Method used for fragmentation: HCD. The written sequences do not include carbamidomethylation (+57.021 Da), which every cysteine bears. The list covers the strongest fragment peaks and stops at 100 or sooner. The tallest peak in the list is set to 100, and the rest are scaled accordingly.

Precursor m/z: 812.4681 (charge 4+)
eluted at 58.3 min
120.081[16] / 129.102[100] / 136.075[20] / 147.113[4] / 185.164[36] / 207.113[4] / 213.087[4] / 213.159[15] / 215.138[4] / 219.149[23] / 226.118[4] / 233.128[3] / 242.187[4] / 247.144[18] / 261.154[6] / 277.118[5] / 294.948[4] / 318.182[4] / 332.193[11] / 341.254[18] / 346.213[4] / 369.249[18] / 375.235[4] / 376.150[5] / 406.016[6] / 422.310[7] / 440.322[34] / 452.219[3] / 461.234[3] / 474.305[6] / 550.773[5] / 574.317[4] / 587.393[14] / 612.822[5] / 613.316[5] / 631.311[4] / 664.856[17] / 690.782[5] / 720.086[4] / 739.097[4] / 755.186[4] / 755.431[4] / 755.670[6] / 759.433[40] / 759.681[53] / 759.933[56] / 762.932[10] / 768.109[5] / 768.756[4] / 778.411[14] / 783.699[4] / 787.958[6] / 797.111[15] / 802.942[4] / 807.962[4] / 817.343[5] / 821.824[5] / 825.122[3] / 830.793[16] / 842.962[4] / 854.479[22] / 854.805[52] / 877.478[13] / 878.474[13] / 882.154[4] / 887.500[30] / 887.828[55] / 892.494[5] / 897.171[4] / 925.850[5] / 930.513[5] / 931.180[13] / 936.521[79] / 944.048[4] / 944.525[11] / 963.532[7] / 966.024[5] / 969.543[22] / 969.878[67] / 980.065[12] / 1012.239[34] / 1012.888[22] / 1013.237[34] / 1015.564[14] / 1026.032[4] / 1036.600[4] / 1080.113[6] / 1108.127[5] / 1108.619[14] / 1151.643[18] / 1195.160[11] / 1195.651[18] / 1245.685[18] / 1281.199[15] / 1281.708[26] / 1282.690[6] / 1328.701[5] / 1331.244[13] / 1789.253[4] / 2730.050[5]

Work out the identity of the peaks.
y1 (147.11); y2 (261.15); y3 (332.19); y4 (461.23); y5 (574.32); y7 (778.41); y8 (877.48); y15^2 (887.50); y16^2 (944.05); y19^3 (720.09); y20^2 (1108.13); y20^3 (739.10); y21^2 (1151.64); y21^3 (768.11); y22^2 (1195.16); y22^3 (797.11); y23^2 (1245.69); y23^3 (830.79); y24^2 (1281.20); y24^3 (854.48); y26^3 (936.52); y27^3 (969.54); y28^3 (1012.24); y28^4 (759.43); b2 (213.16); b3 (341.25); b4 (440.32); b5 (587.39); y1-H2O (129.10); b4-H2O (422.31); b10-NH3 (1015.56); a2 (185.16); p-H2O^4 (807.96); internal FVA (318.18); internal VFV (346.21); internal KVFV (474.31); F immonium (120.08); y28^4 13C (759.68); y28^4 13C2 (759.93); y8 13C (878.47); y27^3 13C (969.88); y22^2 13C (1195.65); y24^2 13C (1281.71)

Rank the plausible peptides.
VIKVFVATSSGSIAIRKKQQEVVGFLEANK
How sure: secure